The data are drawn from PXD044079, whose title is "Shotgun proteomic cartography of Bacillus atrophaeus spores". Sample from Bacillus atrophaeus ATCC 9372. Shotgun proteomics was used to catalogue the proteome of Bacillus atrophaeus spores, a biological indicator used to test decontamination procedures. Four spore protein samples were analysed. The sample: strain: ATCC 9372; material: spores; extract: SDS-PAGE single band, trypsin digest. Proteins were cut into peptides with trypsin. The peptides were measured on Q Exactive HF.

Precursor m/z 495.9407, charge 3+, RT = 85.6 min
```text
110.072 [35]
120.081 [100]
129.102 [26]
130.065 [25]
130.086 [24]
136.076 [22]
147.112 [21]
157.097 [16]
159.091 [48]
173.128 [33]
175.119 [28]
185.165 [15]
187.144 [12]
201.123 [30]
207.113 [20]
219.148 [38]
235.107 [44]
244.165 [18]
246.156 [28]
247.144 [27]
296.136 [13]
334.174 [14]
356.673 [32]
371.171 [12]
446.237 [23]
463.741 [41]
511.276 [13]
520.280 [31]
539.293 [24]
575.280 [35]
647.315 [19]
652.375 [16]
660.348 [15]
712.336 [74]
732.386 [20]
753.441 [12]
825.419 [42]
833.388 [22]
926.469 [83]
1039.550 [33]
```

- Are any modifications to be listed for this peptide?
  No reportable modification.

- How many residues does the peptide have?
  The peptide has 13 residues.

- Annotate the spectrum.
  {"120.08": "immonium F", "926.47": "y8", "712.34": "y6", "235.11": "int. SF", "825.42": "y7", "463.74": "y8^2", "219.15": "int. FV-CO", "110.07": "immonium H", "575.28": "y5", "173.13": "a2", "1039.55": "y9", "356.67": "y6^2", "520.28": "y9^2", "201.12": "b2", "175.12": "y1", "246.16": "y2", "247.14": "int. FV", "446.24": "y4", "207.11": "int. SF-CO", "334.17": "int. SFV", "511.28": "y9-H2O^2"}

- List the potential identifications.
  #1 ISFVITIHEAEAR 0.99